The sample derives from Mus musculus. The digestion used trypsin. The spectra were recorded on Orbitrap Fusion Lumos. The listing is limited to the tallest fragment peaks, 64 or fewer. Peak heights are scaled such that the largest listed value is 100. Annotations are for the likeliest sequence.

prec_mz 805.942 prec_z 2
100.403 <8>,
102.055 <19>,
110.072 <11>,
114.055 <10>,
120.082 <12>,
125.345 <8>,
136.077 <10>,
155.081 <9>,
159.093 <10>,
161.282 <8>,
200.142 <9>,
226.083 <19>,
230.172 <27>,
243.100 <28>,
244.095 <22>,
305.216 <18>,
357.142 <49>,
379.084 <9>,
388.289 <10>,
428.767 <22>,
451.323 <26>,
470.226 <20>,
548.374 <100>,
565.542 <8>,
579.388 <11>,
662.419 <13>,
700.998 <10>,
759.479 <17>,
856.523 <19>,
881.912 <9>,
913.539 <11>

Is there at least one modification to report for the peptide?
Yes, it carries acetylation on the N-terminus and a TMTpro tag on K12.

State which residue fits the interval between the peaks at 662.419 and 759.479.
The match is proline (P): gap 97.060, residue mass 97.053.

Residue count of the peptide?
A total of 12 residues.

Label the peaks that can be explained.
451.323 is y1 | 548.374 is y2 | 662.419 is y3 | 759.479 is y4 | 856.523 is y5 | 913.539 is y6 | 114.055 is b1 | 243.100 is b2 | 357.142 is b3 | 470.226 is b4 | 155.081 is GP internal | 226.083 is EN-18 internal | 244.095 is EN internal | 102.055 is imm E | 305.216 is whole tag

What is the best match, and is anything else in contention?
(ac)-AENLLDGPPNPK(tmtpro) (99%)

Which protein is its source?
Histone lysine acetyltransferase CREBBP (Crebbp, P45481), residues 2 to 13.

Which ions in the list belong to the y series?
y1, y2, y3, y4, y5 and y6.

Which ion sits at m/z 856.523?
The identity of the m/z 856.523 peak is y5: the last 5 residues (PPNPK), charge 1+.